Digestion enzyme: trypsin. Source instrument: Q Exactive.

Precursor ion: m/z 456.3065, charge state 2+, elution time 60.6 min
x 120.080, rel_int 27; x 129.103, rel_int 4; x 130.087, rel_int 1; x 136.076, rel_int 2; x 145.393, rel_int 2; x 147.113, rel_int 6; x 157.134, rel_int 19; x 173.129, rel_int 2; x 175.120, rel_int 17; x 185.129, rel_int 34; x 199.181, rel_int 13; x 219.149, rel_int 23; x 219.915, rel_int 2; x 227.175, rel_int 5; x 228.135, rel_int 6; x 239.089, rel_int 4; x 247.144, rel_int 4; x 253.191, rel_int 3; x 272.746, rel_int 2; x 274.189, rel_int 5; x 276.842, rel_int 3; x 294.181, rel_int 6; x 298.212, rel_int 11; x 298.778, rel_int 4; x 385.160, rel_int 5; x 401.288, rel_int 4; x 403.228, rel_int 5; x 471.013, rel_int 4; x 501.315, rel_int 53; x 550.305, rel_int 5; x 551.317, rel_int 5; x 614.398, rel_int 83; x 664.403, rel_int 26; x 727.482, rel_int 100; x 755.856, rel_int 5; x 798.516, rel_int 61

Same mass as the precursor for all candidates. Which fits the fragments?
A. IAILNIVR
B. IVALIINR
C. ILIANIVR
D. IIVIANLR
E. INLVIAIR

A, namely IAILNIVR. Compare the matched b and y ions: 8 for A, 2 for B, 5 for C, 3 for D and 3 for E.

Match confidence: 99%
Peaks accounted for:
  157.134 a2
  175.120 y1
  185.129 b2
  199.181 int IL-CO
  227.175 int IL
  228.135 int LN
  274.189 y2
  298.212 b3
  501.315 y4
  614.398 y5
  727.482 y6
  798.516 y7